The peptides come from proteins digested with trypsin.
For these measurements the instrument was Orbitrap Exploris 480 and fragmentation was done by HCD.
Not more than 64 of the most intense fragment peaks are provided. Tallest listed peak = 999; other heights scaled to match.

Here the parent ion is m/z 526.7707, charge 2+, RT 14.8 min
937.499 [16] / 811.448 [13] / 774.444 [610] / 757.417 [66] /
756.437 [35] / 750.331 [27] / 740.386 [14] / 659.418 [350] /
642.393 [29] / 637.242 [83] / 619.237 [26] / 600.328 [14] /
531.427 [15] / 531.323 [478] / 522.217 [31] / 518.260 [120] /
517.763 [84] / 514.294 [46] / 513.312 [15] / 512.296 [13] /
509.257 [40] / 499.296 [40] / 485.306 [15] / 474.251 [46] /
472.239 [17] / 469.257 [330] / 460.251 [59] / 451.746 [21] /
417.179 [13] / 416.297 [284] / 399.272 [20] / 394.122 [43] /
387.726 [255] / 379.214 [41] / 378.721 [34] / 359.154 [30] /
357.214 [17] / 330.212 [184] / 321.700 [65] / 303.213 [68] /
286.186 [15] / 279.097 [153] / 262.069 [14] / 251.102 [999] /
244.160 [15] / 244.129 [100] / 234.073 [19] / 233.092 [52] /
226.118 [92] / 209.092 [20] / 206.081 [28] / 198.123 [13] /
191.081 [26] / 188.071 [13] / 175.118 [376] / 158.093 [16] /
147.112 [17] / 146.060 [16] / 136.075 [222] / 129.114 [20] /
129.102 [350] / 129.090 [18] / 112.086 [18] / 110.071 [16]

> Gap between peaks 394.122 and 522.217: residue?
The interval measures 128.095 and matches lysine (K), residue mass 128.095.

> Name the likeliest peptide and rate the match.
DYDKDLKR
Chance of being right: 99%

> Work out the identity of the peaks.
immonium R-NH3	112.086
immonium R	129.114
immonium Y	136.075
y1-NH3	158.093
y1	175.118
internal DK	244.129
a2	251.102
b2	279.097
y2-NH3	286.186
y2	303.213
y5-NH3++	321.700
y5++	330.212
internal KDL	357.214
internal DKD	359.154
y6-H2O++	378.721
y6-NH3++	379.214
y6++	387.726
b3	394.122
y3-NH3	399.272
y3	416.297
y7-H2O++	460.251
y7++	469.257
internal DKDL	472.239
internal KDLK	485.306
y4-H2O	513.312
y4-NH3	514.294
precursor-H2O++	517.763
precursor-NH3++	518.260
b4	522.217
y4	531.323
b5-H2O	619.237
b5	637.242
y5-NH3	642.393
y5	659.418
b6	750.331
y6-H2O	756.437
y6-NH3	757.417
y6	774.444
y7	937.499